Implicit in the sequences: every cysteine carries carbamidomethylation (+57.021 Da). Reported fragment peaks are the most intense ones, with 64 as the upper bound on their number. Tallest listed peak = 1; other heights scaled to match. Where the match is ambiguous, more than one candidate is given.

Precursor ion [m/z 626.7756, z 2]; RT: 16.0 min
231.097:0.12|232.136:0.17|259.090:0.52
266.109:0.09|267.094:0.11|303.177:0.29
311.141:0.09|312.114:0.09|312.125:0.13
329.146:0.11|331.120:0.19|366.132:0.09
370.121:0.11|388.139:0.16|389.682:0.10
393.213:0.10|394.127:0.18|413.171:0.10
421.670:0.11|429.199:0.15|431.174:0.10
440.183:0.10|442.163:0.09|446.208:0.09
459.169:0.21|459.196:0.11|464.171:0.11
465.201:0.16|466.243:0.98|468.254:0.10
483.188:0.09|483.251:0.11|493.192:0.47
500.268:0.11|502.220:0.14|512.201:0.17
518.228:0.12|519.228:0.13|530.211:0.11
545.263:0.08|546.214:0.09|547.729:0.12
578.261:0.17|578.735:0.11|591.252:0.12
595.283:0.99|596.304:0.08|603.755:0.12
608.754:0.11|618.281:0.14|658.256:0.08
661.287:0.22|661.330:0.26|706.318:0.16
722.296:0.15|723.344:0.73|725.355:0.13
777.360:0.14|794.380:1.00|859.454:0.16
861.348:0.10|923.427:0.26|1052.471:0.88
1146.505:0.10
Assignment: AEEEAQEYAGR
Confidence: 0.99
PTMs: none
Molecular formula: C51H77N15O22
Mass error: -0.1 ppm
Bond coverage: 8 of 10
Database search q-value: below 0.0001
Protein: Chromosome partition protein Smc (smc, B8GZ28)
Organism: Caulobacter vibrioides
Measured neutral mass: 1251.537 Da
Labelled peaks:
231.097:0.12 ?|232.136:0.17 ?|259.090:0.52 ?
266.109:0.09 ?|267.094:0.11 ?|303.177:0.29 y3
311.141:0.09 ?|312.114:0.09 b3-H2O|312.125:0.13 ?
329.146:0.11 internal-EAQ|331.120:0.19 ?|366.132:0.09 ?
370.121:0.11 ?|388.139:0.16 internal-EEE|389.682:0.10 ?
393.213:0.10 ?|394.127:0.18 ?|413.171:0.10 ?
421.670:0.11 ?|429.199:0.15 ?|431.174:0.10 ?
440.183:0.10 ?|442.163:0.09 ?|446.208:0.09 ?
459.169:0.21 b4|459.196:0.11 ?|464.171:0.11 ?
465.201:0.16 ?|466.243:0.98 y4|468.254:0.10 ?
483.188:0.09 ?|483.251:0.11 ?|493.192:0.47 ?
500.268:0.11 ?|502.220:0.14 ?|512.201:0.17 b5-H2O
518.228:0.12 y9-NH3^2|519.228:0.13 ?|530.211:0.11 b5
545.263:0.08 ?|546.214:0.09 ?|547.729:0.12 ?
578.261:0.17 y5-NH3|578.735:0.11 ?|591.252:0.12 y10^2
595.283:0.99 y5|596.304:0.08 ?|603.755:0.12 ?
608.754:0.11 ?|618.281:0.14 ?|658.256:0.08 b6
661.287:0.22 ?|661.330:0.26 ?|706.318:0.16 y6-NH3
722.296:0.15 ?|723.344:0.73 y6|725.355:0.13 ?
777.360:0.14 y7-NH3|794.380:1.00 y7|859.454:0.16 ?
861.348:0.10 ?|923.427:0.26 y8|1052.471:0.88 y9
1146.505:0.10 ?

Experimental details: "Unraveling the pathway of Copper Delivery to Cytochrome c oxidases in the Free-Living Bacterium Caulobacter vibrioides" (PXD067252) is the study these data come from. The sample comes from Caulobacter vibrioides NA1000. The sample: strain: NA1000; material: whole cells. The enzyme used for digestion was trypsin. Measured on timsTOF Pro.